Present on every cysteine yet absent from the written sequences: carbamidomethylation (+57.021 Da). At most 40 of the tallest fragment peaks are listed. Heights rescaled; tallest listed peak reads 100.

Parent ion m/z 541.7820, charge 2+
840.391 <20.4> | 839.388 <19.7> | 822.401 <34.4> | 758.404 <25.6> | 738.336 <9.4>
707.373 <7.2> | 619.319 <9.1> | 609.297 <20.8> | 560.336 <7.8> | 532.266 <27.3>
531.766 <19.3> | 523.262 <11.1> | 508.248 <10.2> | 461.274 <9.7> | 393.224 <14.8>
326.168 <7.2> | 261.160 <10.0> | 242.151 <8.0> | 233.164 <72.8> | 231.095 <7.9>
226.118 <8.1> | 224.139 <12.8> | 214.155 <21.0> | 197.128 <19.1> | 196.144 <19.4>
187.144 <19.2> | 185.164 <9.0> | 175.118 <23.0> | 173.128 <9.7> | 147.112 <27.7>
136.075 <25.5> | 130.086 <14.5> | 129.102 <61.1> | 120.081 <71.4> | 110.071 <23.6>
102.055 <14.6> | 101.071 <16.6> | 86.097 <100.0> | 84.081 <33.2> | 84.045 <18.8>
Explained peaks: 147.11 -> y1 | 461.27 -> y4 | 560.34 -> y5 | 707.37 -> y6 | 822.40 -> y7 | 261.16 -> b2 | 129.10 -> y1-H2O | 130.09 -> y1-NH3 | 758.40 -> y7-CH4SO | 233.16 -> a2 | 84.05 -> Q-NH3 immonium | 84.08 -> K-NH3 immonium | 86.10 -> L/I immonium | 101.07 -> Q immonium | 120.08 -> F immonium
Likeliest peptide: FIDM[Oxidation]VSQVK, 0.99
Modifications: oxidation on M4 | Cleavages seen: 5 of 8 | Neutral mass: 1081.549 Da

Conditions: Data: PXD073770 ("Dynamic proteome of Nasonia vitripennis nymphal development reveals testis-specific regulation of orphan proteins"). The sample was obtained from Nasonia vitripennis. Proteolysis: trypsin. Measurements were performed with Q Exactive HF as the instrument.